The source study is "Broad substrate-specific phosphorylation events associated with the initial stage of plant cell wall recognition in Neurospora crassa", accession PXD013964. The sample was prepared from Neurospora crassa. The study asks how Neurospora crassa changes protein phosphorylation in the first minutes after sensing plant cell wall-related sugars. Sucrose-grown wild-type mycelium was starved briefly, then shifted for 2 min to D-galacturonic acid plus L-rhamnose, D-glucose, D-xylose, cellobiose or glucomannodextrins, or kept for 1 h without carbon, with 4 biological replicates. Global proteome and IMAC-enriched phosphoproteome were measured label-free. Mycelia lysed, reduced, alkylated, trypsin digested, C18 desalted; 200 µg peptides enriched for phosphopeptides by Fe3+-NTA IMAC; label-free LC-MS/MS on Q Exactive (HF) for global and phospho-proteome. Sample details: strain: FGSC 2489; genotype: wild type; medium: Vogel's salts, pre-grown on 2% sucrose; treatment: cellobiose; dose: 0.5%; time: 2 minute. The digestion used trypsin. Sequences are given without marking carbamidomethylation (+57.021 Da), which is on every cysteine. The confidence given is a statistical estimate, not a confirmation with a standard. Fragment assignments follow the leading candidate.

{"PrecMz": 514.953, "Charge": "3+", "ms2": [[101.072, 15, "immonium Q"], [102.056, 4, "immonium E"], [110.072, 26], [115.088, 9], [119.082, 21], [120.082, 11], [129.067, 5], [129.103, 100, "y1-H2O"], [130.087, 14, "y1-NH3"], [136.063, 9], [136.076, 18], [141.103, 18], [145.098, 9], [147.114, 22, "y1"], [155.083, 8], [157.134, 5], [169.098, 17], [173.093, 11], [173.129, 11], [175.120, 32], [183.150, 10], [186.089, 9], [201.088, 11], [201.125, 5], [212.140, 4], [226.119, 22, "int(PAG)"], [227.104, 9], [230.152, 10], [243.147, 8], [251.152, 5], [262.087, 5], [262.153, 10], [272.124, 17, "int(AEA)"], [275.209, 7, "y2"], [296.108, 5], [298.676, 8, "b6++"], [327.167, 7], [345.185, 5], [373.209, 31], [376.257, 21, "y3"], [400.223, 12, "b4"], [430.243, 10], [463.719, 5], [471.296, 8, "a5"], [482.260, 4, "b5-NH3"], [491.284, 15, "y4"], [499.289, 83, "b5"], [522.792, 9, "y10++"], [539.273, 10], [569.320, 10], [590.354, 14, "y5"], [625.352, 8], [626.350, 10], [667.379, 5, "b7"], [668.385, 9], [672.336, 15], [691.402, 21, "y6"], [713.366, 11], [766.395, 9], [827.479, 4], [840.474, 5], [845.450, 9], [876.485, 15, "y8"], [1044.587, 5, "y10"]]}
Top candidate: KAEAVPAGQTVDTKK (very high, 99%)
Elemental formula: C66H115N19O23
Share of listed intensity explained: 48%
Cleavages seen: 10 of 14
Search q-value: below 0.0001
Species: Neurospora crassa
Stretches of unproven order: K1-A4, G8-Q9